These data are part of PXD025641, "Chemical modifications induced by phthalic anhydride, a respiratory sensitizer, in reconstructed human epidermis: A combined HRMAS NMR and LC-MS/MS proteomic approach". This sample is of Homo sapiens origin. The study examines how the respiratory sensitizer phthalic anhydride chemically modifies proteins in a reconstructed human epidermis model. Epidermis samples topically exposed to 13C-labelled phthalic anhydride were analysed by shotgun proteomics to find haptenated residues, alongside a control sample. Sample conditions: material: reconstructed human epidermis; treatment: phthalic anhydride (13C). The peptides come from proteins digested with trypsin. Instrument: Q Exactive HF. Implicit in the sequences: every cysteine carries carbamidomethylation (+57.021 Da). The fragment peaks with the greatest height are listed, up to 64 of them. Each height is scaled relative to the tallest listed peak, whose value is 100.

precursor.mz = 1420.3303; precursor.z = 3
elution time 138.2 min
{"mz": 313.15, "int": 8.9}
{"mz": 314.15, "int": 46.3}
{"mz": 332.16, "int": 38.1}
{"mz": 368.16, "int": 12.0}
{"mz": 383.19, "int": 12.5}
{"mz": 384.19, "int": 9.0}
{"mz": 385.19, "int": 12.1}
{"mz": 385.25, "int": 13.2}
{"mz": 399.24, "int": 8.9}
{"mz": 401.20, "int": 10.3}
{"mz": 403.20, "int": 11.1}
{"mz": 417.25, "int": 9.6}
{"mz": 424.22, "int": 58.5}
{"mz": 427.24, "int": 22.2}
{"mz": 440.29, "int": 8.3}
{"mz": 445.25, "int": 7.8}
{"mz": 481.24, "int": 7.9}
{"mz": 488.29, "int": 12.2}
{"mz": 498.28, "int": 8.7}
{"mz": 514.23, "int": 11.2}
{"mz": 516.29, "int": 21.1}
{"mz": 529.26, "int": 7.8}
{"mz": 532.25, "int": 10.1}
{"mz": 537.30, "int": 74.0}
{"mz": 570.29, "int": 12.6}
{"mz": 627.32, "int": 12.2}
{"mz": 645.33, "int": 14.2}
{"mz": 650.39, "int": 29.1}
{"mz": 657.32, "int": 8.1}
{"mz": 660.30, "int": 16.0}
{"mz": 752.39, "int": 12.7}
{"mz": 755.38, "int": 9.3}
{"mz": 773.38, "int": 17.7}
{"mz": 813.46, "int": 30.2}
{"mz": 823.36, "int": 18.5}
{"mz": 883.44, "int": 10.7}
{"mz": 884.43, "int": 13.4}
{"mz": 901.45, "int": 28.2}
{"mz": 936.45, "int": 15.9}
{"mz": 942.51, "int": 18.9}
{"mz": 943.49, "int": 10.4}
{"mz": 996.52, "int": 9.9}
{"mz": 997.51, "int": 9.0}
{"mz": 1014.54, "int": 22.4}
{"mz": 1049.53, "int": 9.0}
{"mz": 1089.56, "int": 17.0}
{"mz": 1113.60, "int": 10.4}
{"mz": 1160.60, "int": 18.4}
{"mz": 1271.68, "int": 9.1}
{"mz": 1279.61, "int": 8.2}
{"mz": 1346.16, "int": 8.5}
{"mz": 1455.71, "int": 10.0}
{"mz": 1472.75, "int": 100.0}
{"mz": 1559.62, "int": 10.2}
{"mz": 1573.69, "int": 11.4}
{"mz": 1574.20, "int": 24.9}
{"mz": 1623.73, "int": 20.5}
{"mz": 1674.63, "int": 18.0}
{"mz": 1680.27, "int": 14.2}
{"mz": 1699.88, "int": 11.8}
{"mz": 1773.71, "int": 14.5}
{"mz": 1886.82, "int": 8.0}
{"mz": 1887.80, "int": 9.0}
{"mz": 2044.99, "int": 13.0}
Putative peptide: MLSLAEQQLVDCAQDFNNHGCQGGLPSQAFEYILYNK
Probability: 99%
Chemical formula: C185H280N50O60S3 | Monoisotopic mass: 4257.9558 Da | Intensity explained: 72% | Protein's organism: Homo sapiens | Precursor neutral mass: 4257.969 Da
Fragment ions: internal PSQ at 313.15, b3-H2O at 314.15, b3 at 332.16, internal PSQA at 384.19, internal LSLA at 385.25, internal SLAE at 401.20, a4 at 417.25, y3 at 424.22, b4-H2O at 427.24, b4 at 445.25, a5 at 488.29, b5-H2O at 498.28, b5 at 516.29, y4 at 537.30, b6-H2O at 627.32, b6 at 645.33, y5 at 650.39, internal PSQAFE at 660.30, b7-H2O at 755.38, b7 at 773.38, y6 at 813.46, b8-H2O at 883.44, b8-NH3 at 884.43, b8 at 901.45, y7 at 942.51, b9-H2O at 996.52, b9-NH3 at 997.51, b9 at 1014.54, y8 at 1089.56, b10 at 1113.60, y9 at 1160.60, y12-NH3 at 1455.71, y12 at 1472.75, y27++ at 1573.69, y27++ 13C at 1574.20, y15 at 1699.88, y18 at 2044.99